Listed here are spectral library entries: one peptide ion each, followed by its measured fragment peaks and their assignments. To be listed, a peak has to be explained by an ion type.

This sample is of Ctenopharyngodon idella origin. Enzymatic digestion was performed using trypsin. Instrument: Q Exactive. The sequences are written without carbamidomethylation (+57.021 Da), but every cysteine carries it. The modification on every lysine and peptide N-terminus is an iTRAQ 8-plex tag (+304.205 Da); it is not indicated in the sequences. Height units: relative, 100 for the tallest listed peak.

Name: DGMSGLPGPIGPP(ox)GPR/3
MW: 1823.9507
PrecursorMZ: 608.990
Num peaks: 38
104.053 13 imm. M
127.087 23 internal-PG-28
155.081 46 internal-PG
158.093 2 y1-17
175.119 4 y1
183.149 52 internal-LP-28
211.144 9 internal-LP
252.133 9 internal-PGP
255.143 3 y2-17
268.165 4 internal-GLP
272.170 4 y2
305.209 4 whole tag
312.166 3 y3-17
329.193 3 y3
365.218 5 internal-LPGP
403.728 11 y8^2+
420.236 45 b1
425.212 5 y4-17
442.241 13 y4
477.256 36 b2
480.766 13 y10^2+
522.269 9 y5-17
539.293 50 y5
579.290 9 y6-17
580.301 16 a3
596.313 92 y6
677.318 9 b4-18
695.331 16 b4
709.395 24 y7
724.360 10 a5
734.340 22 b5-18
752.349 100 b5
806.452 40 y8
837.437 27 a6
846.443 5 y9-17
863.475 42 y9
865.431 26 b6
960.526 79 y10
How sure: 90%

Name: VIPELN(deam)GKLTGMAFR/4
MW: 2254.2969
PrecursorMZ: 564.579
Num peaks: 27
104.053 3 imm. M
112.087 2 imm. R-17
158.092 2 y1-17
175.118 12 y1
199.107 28 internal-PE-28
215.139 2 internal-LT
227.102 30 internal-PE
305.161 4 y2-17
340.186 6 internal-IPE
376.281 10 a1
393.222 2 y3
404.274 100 b1
489.365 5 a2
517.358 42 b2
524.266 2 y4
581.284 13 y5
605.354 3 y8-18^2+
614.353 2 y8^2+
642.869 22 y9^2+
682.330 13 y6
691.872 2 y10-17^2+
700.380 16 y10^2+
743.450 7 b4
756.926 10 y11^2+
795.411 9 y7
821.444 2 y12^2+
869.970 6 y13^2+
How sure: 99%